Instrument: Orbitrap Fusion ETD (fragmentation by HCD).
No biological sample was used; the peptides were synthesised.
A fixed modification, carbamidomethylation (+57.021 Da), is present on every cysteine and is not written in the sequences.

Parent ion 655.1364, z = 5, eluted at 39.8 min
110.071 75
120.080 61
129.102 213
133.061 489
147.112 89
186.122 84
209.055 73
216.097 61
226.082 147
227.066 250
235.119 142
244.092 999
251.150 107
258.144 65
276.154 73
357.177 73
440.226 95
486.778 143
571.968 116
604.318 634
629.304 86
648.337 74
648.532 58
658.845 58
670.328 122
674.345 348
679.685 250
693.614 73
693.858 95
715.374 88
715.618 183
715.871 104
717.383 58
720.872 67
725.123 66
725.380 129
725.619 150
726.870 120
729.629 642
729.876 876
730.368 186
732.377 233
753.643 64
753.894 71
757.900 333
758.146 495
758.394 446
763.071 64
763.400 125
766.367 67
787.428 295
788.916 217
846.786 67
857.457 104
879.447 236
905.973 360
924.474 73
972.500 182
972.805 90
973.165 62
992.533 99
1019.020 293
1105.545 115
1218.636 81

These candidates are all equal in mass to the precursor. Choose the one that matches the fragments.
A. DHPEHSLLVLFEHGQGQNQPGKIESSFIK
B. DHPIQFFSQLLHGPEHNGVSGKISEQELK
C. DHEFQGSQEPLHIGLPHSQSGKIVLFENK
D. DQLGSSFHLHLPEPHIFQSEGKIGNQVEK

(D)
Matched b and y ions stand at 3 for A, 3 for B, 1 for C and 20 for D.

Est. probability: 0.99
Fragment ions: 244.092: b2; 604.318: y16 3+; 905.973: y16 2+; 674.345: y6; 787.428: y7; 1019.020: y18 2+; 227.066: b2-NH3; 679.685: y18 3+; 732.377: y13 2+; 788.916: y14 2+; 129.102: y1-H2O; 972.500: y26 3+; 226.082: b2-H2O; 486.778: y9 2+; 235.119: internal-PH; 763.400: y20 3+ M+1; 571.968: y15 3+; 251.150: internal-HL; 857.457: y15 2+; 147.112: y1; 186.122: internal-GK; 110.071: imm H; 924.474: y24 3+; 357.177: b3; 276.154: y2; 258.144: y2-H2O; 763.071: y20 3+; 216.097: a2; 120.080: imm F; 658.845: y12 2+; 717.383: y19 3+